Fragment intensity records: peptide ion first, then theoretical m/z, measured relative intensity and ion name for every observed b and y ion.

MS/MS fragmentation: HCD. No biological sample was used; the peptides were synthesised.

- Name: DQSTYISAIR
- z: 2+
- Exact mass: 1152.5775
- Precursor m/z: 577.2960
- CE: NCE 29
idx;MZ;Relative intensity;annotation
1;175.119;11;y1
2;244.093;48;b2
3;288.203;3;y2
4;331.125;7;b3
5;359.240;6;y3
6;446.272;32;y4
7;559.356;38;y5
8;722.420;46;y6
9;823.467;39;y7
10;910.499;100;y8
//

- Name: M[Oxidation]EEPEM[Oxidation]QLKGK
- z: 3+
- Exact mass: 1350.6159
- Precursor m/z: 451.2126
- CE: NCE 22
idx;MZ;Relative intensity;annotation
1;204.134;4;y2
2;277.085;15;b2
3;332.229;3;y3
4;360.707;7;y6²⁺
5;406.128;13;b3
6;425.229;1;y7²⁺
7;445.313;4;y4
8;473.755;100;y8²⁺
9;538.276;24;y9²⁺
10;573.372;4;y5
11;602.798;12;y10²⁺
12;632.223;3;b5
//

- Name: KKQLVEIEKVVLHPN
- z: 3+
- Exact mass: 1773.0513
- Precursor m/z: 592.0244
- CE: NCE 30
idx;MZ;Relative intensity;annotation
1;129.102;39;b2²⁺
2;133.061;18;y1
3;230.114;100;y2
4;257.197;9;b2
5;367.172;8;y3
6;385.256;2;b3
7;403.748;8;y7²⁺
8;420.271;3;b7²⁺
9;468.269;3;y8²⁺
10;480.257;8;y4
11;484.792;5;b8²⁺
12;498.340;2;b4
13;524.811;7;y9²⁺
14;548.840;7;b9²⁺
15;579.325;14;y5
16;597.408;7;b5
17;598.374;9;b10²⁺
18;638.867;6;y11²⁺
19;647.908;5;b11²⁺
20;678.393;17;y6
21;695.409;7;y12²⁺
22;704.450;5;b12²⁺
23;726.451;8;b6
24;759.438;22;y13²⁺
25;772.980;63;b13²⁺
26;806.488;6;y7
27;823.485;24;y14²⁺
28;839.535;6;b7
29;935.531;5;y8
30;968.578;11;b8
31;1048.615;2;y9
//

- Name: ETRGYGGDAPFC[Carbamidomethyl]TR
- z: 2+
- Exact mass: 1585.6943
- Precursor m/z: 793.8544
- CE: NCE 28
idx;MZ;Relative intensity;annotation
1;175.119;6;y1
2;276.167;2;y2
3;387.199;6;b3
4;678.809;3;y12²⁺
5;680.318;8;y5
6;729.333;100;y13²⁺
7;751.356;86;y6
8;836.353;80;b8
9;907.390;8;b9
10;923.404;3;y8
11;980.425;10;y9
12;1151.512;5;b11
13;1200.510;11;y11
14;1311.542;2;b12
15;1412.590;3;b13
//

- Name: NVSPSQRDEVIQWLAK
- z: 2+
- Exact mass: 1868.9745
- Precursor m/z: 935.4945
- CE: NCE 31
idx;MZ;Relative intensity;annotation
1;147.113;33;y1
2;214.119;44;b2
3;218.150;76;y2
4;301.151;8;b3
5;331.234;50;y3
6;517.313;53;y4
7;556.770;22;b10²⁺
8;613.312;27;b11²⁺
9;645.372;25;y5
10;677.341;99;b12²⁺
11;758.456;16;y6
12;770.381;100;b13²⁺
13;785.423;43;y13²⁺
14;826.923;42;b14²⁺
15;828.939;45;y14²⁺
16;857.524;9;y7
17;862.442;18;b15²⁺
18;878.473;8;y15²⁺
19;884.422;18;b8
20;1013.465;27;b9
21;1112.533;51;b10
22;1225.617;79;b11
23;1353.676;99;b12
24;1539.755;38;b13
25;1652.839;29;b14
//

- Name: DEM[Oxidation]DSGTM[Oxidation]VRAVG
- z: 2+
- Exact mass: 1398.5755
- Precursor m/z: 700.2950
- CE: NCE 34
idx;MZ;Relative intensity;annotation
1;175.108;10;y2
2;245.077;83;b2
3;392.112;56;b3
4;402.246;79;y4
5;501.314;56;y5
6;507.139;18;b4
7;577.726;7;b10²⁺
8;578.260;9;y11²⁺
9;594.171;10;b5
10;613.245;7;b11²⁺
11;648.350;38;y6
12;749.397;32;y7
13;806.419;100;y8
14;893.451;80;y9
15;1008.478;88;y10
16;1155.513;7;y11
17;1225.482;5;b11
//

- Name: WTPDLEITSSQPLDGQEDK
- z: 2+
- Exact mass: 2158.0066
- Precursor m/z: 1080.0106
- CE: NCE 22
idx;MZ;Relative intensity;annotation
1;288.134;10;b2
2;576.262;10;y5
3;742.341;10;b6
4;855.425;10;b7
5;901.426;35;y8
6;936.447;100;y17²⁺
7;1029.485;5;y9
8;1116.517;10;y10
9;1203.549;15;y11
10;1258.595;10;b11
11;1304.596;25;y12
12;1417.681;10;y13
13;1546.723;10;y14
//